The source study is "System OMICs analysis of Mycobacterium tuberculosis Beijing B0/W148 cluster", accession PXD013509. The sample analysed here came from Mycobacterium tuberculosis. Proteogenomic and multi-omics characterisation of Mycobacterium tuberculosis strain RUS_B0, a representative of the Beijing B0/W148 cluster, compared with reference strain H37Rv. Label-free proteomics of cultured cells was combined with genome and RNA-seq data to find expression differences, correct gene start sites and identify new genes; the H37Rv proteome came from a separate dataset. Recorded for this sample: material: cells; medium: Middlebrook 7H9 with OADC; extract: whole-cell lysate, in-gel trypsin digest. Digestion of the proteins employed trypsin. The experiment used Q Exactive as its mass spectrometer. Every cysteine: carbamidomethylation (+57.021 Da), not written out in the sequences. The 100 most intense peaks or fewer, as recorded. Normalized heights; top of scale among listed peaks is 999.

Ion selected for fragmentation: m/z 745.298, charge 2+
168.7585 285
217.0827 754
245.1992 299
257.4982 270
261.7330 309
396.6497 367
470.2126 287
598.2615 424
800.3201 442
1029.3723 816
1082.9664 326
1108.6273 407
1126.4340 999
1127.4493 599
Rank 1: TDFPGGDSDEMYR [strong, 90%]
PTMs: none; Calculated mass: 1488.5827 Da; Precursor neutral mass: 1488.581 Da
Ion assignments:
217.0827  b2
598.2615  y4
800.3201  y6
1126.4340  y10